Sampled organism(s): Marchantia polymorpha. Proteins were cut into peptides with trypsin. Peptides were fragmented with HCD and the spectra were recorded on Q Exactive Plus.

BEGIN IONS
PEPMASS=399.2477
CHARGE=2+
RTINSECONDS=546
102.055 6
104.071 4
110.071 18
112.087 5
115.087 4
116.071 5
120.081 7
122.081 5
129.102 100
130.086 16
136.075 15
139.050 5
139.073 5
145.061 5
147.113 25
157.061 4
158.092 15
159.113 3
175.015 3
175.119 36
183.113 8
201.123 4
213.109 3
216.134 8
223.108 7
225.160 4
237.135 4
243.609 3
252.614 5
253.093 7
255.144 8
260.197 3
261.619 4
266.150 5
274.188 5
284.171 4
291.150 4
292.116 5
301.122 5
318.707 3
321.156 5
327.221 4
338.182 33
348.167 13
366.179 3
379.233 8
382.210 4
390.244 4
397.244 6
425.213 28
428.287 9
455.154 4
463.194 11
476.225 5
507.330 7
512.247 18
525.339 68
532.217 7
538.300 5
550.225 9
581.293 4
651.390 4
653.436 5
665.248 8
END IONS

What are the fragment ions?
y1-H2O	129.102
y1-NH3	130.086
b2	145.061
y1	147.113
b3-H2O	255.144
y2	260.197
int PPA	266.150
y6-NH3 2+	318.707
y6 2+	327.221
int PPAL	379.233
prec-H2O 2+	390.244
y4	428.287
y5	525.339
b6	538.300
b7	651.390
y6	653.436

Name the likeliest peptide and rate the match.
GSKPPALK
Probability: 99%

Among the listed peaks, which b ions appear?
b2, b6 and b7.